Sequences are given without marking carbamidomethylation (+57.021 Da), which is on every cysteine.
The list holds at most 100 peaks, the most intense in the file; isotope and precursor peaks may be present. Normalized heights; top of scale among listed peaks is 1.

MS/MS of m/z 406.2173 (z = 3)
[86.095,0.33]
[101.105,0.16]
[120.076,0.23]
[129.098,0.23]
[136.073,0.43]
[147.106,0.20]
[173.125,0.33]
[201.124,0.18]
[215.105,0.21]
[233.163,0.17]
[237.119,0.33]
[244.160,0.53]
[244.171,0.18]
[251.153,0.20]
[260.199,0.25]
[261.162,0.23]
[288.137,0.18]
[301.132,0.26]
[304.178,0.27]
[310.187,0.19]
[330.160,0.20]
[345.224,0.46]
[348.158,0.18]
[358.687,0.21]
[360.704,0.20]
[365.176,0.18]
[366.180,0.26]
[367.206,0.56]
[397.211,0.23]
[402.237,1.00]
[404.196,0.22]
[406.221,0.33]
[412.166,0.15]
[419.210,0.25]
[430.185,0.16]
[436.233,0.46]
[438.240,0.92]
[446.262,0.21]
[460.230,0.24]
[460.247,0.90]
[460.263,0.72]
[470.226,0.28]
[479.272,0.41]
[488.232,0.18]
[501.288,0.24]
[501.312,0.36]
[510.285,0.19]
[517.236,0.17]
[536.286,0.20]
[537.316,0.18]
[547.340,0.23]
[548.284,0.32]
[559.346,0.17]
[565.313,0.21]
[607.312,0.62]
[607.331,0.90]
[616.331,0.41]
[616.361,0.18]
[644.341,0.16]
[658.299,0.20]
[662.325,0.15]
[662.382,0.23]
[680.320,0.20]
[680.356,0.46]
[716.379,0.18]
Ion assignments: 244.171 [y2 +PK], 402.237 [y4 +SA], 501.312 [y5 +V], 251.153 [y5 2+], 616.331 [y6 +D], 565.313 [y11 2+], 201.124 [b2 +SI], 330.160 [b3 +E], 488.232 [b5 +AS], 470.226 [b5-H2O], 173.125 [a2], 406.221 [parent 3+], 86.095 [imm L/I]
Leading candidate: SIEASLDVSAPK
Estimated confidence: 0.90
Close rivals: none
PTMs: none
Calculated mass: 1215.6347 Da
Share of listed intensity explained: 21%
Taxon: Homo sapiens
Stretches of unproven order: A4-S5, S9-A10, P11-K12

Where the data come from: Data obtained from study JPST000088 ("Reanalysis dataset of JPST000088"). Sample source (organism): Homo sapiens. Peptides were produced with trypsin as the protease. Run on TripleTOF 5600.